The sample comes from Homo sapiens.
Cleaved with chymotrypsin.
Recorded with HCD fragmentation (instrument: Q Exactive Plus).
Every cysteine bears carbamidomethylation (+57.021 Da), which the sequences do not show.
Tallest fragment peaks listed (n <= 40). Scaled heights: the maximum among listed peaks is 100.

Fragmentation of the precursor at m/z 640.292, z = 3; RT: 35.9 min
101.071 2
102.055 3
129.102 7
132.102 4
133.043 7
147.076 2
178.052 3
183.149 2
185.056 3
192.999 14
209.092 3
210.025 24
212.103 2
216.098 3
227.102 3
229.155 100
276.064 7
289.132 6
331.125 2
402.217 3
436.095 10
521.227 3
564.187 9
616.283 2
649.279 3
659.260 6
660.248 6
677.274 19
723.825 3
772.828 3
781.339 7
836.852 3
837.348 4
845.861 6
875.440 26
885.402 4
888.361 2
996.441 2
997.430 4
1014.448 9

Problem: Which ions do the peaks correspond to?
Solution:
* 132.102 = y1
* 229.155 = y2
* 276.064 = b2
* 436.095 = b3
* 564.187 = b4
* 677.274 = b5
* 888.361 = b7
* 616.283 = b10++
* 723.825 = b12++
* 781.339 = b13++
* 845.861 = b14++
* 659.260 = b5-H2O
* 660.248 = b5-NH3
* 772.828 = b13-NH3++
* 836.852 = b14-H2O++
* 837.348 = b14-NH3++
* 133.043 = a1
* 649.279 = a5
* 209.092 = int EP-H2O
* 212.103 = int PN
* 216.098 = int QS
* 227.102 = int EP
* 289.132 = int CK
* 331.125 = int SQD
* 402.217 = int CKL
* 101.071 = immonium Q
* 102.055 = immonium E

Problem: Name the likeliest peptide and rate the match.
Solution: CDCKLPNSKQSQDEPL
Confidence in the match: confident, 99%

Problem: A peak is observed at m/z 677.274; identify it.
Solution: The ion b5 gives the peak at m/z 677.274; it corresponds to the first 5 residues (CDCKL), charge 1+.

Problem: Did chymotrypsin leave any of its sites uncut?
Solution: Count: 0.